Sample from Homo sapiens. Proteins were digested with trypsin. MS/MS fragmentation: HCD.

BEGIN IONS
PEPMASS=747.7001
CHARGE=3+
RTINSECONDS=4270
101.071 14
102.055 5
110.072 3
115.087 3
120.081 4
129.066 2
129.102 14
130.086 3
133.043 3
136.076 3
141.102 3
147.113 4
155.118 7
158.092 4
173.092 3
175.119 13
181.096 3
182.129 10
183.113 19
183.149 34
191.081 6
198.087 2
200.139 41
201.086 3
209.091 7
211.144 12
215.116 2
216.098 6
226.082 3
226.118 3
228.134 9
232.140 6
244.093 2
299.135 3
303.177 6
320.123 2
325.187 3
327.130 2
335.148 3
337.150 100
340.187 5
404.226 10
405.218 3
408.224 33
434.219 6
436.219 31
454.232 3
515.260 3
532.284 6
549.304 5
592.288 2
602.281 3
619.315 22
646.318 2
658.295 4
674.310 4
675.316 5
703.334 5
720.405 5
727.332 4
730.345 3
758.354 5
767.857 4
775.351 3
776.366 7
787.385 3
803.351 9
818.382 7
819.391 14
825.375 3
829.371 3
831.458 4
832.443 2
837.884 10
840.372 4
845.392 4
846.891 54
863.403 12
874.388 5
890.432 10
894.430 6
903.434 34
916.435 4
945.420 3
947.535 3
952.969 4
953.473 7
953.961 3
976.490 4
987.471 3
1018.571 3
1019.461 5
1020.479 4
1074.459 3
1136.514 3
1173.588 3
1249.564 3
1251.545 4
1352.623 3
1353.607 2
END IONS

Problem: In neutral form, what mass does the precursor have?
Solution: Using (m/z − 1.00728) × 3, the mass is 2240.078 Da.

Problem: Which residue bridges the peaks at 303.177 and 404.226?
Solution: Here the gap is 101.049, a match for threonine (T) with its residue mass of 101.048.

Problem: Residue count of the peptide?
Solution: 21 residues in total.

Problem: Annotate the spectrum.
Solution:
101.071 Q immonium
102.055 E immonium
129.066 AG internal
158.092 y1-NH3
173.092 TA internal
175.119 y1
181.096 a2
191.081 b2-H2O
198.087 SQ-H2O internal
200.139 QV-CO internal
201.086 EA internal
209.091 b2
215.116 y2-NH3
216.098 SQ internal
226.118 PQ internal
228.134 QV internal
232.140 y2
303.177 y3
320.123 b3-NH3
325.187 PQV internal
337.150 b3
404.226 y4
408.224 a4
436.219 b4
515.260 y5-NH3
532.284 y5
549.304 b5
619.315 y6
703.334 y13(2+)
730.345 y7-H2O
767.857 y14(2+)
818.382 y15(2+)
819.391 y8
837.884 y16-H2O(2+)
846.891 y16(2+)
890.432 y9
894.430 y17-H2O(2+)
903.434 y17(2+)
952.969 y18(2+)
953.473 y18(2+) isotope
1249.564 y12

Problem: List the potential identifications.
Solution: [-17.0265]-QPQVLGTERTEEAAESQTAGR
Probability correct: 99%

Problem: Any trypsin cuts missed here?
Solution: 1 missed, following R9.

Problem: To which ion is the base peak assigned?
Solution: Peak m/z 337.150 -> b3: the first 3 residues (QPQ), charge 1+.

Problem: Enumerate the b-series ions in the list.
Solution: b2, b3, b4 and b5.

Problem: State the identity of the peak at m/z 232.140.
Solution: The signal at m/z 232.140 is annotated y2: the last 2 residues (GR), charge 1+.